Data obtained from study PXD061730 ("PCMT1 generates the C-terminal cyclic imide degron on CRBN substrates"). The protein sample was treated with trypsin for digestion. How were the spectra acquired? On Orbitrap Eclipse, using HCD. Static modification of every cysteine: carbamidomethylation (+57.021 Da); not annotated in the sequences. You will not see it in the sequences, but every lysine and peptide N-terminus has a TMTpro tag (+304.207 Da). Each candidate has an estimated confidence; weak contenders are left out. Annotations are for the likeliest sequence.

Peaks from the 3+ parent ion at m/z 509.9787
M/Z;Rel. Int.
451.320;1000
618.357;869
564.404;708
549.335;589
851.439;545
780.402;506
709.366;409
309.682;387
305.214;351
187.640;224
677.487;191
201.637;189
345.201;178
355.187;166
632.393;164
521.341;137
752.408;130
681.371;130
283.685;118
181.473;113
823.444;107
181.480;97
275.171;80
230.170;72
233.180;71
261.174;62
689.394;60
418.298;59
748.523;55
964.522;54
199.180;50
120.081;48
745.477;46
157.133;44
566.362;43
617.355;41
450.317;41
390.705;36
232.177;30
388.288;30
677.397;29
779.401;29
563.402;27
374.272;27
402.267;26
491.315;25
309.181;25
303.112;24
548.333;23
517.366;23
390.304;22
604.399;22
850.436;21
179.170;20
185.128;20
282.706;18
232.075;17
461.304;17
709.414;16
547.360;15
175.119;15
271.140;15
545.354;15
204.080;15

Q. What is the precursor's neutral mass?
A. Using (m/z − 1.00728) × 3, the mass is 1526.914 Da.

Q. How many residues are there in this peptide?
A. A total of 8 residues.

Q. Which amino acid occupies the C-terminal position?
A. Lysine (K).

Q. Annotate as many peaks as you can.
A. {"451.32": "y1 +K", "564.40": "y2 +L", "282.71": "y2^2", "677.49": "y3 +L", "748.52": "y4 +A", "402.27": "b1 +P", "549.34": "b2 +F", "709.37": "b3 +C", "780.40": "b4 +A", "851.44": "b5 +A", "964.52": "b6 +L", "374.27": "a1", "521.34": "a2", "681.37": "a3", "752.41": "a4", "823.44": "a5", "157.13": "int AL-28", "185.13": "int AL", "204.08": "int CA-28", "232.08": "int CA", "303.11": "int CAA", "120.08": "imm. F", "305.21": "tag ion"}

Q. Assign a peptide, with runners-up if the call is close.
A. PFCAALLK
Chance of being right: 99%

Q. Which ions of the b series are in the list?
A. b1, b2, b3, b4, b5 and b6.

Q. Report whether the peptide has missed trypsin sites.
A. Missed sites: 0.

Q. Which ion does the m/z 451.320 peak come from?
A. Peak at m/z 451.320, assigned y1: the last residue (K), charge 1+.